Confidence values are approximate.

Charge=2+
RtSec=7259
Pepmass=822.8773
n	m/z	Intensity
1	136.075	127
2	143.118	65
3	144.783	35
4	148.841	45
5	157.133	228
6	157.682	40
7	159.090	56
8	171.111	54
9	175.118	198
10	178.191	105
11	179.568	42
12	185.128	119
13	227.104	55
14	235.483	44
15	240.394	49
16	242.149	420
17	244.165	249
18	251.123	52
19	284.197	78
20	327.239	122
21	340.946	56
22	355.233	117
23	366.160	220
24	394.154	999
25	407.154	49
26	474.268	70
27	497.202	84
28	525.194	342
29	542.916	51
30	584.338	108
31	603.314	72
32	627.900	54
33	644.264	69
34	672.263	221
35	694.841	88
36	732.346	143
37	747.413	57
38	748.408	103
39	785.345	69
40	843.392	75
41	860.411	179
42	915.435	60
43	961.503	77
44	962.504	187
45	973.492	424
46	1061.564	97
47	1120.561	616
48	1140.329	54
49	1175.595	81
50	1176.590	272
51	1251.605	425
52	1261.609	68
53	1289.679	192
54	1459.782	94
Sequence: C[Pyro-carbamidomethyl]LHMFLQEEAIDR - 0.75
Precursor neutral mass: 1643.740 Da
Marked peaks: {"157.133": "AI-CO internal", "175.118": "y1", "185.128": "AI internal", "242.149": "LQ internal", "366.160": "a3", "394.154": "b3", "474.268": "y4", "497.202": "a4", "525.194": "b4", "603.314": "y5", "644.264": "a5", "672.263": "b5", "694.841": "y11^2", "732.346": "y6", "785.345": "b6", "843.392": "y7-NH3", "860.411": "y7", "973.492": "y8", "1120.561": "y9", "1251.605": "y10"}

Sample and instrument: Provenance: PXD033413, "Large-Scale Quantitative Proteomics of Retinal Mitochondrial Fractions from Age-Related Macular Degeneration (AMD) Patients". Source species: Homo sapiens. The proteins underwent trypsin digestion. Instrument = Orbitrap Fusion Lumos.